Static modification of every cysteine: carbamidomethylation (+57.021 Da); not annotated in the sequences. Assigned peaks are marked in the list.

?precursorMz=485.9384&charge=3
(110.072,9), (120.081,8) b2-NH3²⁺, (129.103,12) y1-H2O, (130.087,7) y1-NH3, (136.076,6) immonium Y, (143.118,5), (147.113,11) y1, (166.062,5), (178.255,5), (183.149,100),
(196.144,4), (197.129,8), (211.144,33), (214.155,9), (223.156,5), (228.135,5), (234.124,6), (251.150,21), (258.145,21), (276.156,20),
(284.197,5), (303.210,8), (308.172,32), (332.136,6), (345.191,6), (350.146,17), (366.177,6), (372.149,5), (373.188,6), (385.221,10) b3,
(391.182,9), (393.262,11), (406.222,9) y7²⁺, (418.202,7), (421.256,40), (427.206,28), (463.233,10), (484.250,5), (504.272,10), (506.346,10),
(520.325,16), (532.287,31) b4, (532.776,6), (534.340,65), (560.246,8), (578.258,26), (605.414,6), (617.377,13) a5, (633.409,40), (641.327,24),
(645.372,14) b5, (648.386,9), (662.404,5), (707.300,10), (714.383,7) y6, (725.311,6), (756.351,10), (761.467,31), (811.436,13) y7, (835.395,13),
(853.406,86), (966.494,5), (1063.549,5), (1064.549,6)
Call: RVEFLPGVTYFK (prob. 0.85)
PTMs: none; Formula: C71H106N16O17; Calculated mass: 1454.7922 Da; Precursor mass error: +0.8 ppm; Matched intensity: 14%; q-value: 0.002; Neutral mass: 1454.793 Da; Stretches of unproven order: R1-E3, G7-F11

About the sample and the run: The sample comes from Moorella thermoacetica ATCC 39073. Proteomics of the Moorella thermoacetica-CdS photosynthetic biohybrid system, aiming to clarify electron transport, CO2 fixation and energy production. Experimental condition: strain: ATCC 39073. Protein cleavage by trypsin. Spectra were acquired by HCD fragmentation; the instrument was Orbitrap Fusion Lumos.